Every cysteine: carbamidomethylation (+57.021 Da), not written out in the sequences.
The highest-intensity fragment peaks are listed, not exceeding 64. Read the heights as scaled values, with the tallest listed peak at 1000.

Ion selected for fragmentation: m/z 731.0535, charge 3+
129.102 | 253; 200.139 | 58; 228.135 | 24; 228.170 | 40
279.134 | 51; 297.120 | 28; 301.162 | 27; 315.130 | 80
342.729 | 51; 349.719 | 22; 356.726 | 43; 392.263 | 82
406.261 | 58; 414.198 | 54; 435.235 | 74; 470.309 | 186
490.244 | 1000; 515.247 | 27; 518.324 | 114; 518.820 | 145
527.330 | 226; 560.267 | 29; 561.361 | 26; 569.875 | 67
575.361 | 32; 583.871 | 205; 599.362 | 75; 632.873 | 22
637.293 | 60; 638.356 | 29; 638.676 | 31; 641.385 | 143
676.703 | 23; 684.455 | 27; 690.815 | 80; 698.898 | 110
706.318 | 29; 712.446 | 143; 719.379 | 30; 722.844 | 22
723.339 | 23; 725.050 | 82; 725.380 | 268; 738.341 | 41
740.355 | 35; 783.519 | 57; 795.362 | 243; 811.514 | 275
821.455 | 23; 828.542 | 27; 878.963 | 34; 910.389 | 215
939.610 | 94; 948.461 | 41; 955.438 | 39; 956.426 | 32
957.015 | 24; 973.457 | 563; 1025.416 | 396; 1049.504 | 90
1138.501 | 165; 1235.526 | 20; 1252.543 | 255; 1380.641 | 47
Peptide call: SGRKAVIVKNIDDGTSDRPY
Confidence in the match: 99%
Formula: C93H155N29O32 | Precursor mass error: -0.3 ppm | Intensity explained: 60% | Protein: Large ribosomal subunit protein eL27 (RPL27, P61353) | Position in protein: 19-38 | Taxon: Homo sapiens | Residues the ladder does not order: S1-R3, K4-V6, P19-Y20
Peak annotations: 1025.416 [y9] | 811.514 [b8] | 725.380 [parent-NH3+++] | 1252.543 [y11] | 795.362 [y7] | 527.330 [b10++] | 910.389 [y8] | 583.871 [b11++] | 470.309 [b9++] | 1138.501 [y10] | 518.820 [b10-NH3++] | 712.446 [b7] | 641.385 [b12++] | 518.324 [b10-H2O++] | 698.898 [b13++] | 939.610 [b9] | 725.050 [parent-H2O+++] | 599.362 [b6] | 435.235 [y3] | 637.293 [y5] | 200.139 [int. KA] | 406.261 [b8++] | 783.519 [a8] | 279.134 [y2] | 1380.641 [y12] | 356.726 [b7++] | 738.341 [y6] | 228.170 [int. VK] | 740.355 [y13++] | 878.963 [b17++] | 575.361 [b11-NH3++] | 684.455 [a7] | 301.162 [b3] | 957.015 [b18++] | 228.135 [int. NI] | 821.455 [b16++] | 632.873 [b12-NH3++] | 1235.526 [y11-NH3]

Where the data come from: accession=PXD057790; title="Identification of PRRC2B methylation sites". The sample was obtained from Homo sapiens. Experimental condition: strain: HEK 293T; extract: chymotrypsin digest. Peptides were generated by digestion with chymotrypsin. Spectra were acquired by HCD fragmentation; the instrument was Q Exactive.